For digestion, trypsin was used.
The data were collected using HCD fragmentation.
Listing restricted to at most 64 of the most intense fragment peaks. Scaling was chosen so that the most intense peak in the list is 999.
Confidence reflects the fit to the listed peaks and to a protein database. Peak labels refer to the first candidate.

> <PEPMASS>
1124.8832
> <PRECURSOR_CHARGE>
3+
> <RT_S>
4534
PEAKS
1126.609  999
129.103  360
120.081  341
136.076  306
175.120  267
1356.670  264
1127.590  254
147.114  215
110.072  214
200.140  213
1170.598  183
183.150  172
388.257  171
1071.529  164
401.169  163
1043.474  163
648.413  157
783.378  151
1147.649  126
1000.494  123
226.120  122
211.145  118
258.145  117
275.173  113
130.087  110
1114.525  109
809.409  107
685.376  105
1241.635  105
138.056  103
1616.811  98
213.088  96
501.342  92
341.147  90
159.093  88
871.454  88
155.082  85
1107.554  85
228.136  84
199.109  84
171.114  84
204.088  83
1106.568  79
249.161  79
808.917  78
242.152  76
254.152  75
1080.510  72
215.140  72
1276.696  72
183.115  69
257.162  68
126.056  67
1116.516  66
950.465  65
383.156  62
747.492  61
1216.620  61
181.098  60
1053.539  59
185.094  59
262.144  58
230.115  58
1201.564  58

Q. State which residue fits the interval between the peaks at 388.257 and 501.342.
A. Difference 113.085, in line with leucine or isoleucine (L/I) (residue mass 113.084).

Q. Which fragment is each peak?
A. 110.07 [immonium H], 120.08 [immonium F], 129.10 [y1-H2O], 130.09 [y1-NH3], 136.08 [immonium Y], 147.11 [y1], 159.09 [immonium W], 242.15 [AVA internal], 249.16 [a2], 257.16 [y2-H2O], 258.15 [y2-NH3], 275.17 [y2], 341.15 [PDQ internal], 388.26 [y3], 401.17 [DPTS internal], 501.34 [y4], 648.41 [y5], 685.38 [b6], 747.49 [y6], 808.92 [y14++], 871.45 [b7], 1000.49 [b8], 1071.53 [b9], 1147.65 [y10], 1170.60 [b10], 1241.64 [b11], 1276.70 [y11], 1356.67 [b12], 1616.81 [y14]

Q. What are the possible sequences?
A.
1. YLSALHWEAVADPTSDPDQEGDDIVFIIQK, probability 0.99

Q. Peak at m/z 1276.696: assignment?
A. Ion: y11. m/z: 1276.696. Corresponds to the last 11 residues (EGDDIVFIIQK), charge 1+.

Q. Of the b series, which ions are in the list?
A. b6, b7, b8, b9, b10, b11 and b12.

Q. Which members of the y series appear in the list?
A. y1, y2, y3, y4, y5, y6, y10, y11 and y14.

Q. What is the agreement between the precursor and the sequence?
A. With a calculated m/z of 1124.8805, the error comes to +2.4 ppm.